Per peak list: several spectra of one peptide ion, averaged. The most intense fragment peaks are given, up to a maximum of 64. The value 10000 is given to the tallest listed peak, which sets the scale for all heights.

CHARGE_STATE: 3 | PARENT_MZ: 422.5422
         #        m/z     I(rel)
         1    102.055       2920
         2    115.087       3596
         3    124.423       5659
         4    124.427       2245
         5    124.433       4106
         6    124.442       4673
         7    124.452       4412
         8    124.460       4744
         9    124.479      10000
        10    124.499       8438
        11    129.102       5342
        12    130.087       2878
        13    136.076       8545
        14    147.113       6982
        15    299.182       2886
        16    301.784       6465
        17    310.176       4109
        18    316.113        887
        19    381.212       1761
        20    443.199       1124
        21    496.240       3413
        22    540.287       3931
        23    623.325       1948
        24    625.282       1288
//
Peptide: AARPSGTEDAYK [confident]
Share of listed intensity explained: 49%; Protein's organism: Escherichia coli; Residues whose order the peaks leave open: A1-R3, P4-G6
Fragment matches: y1 +K (147.11) | y2 +Y (310.18) | y3 +A (381.21) | y4 +D (496.24) | y5 +E (625.28) | b3 +AAR (299.18) | b6 +PSG (540.29) | y1-H2O (129.10) | y1-NH3 (130.09) | b7-H2O (623.33) | a2 (115.09) | int(EDA) (316.11) | imm E (102.06) | imm Y (136.08)

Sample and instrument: Species: Escherichia coli. These are HCD spectra.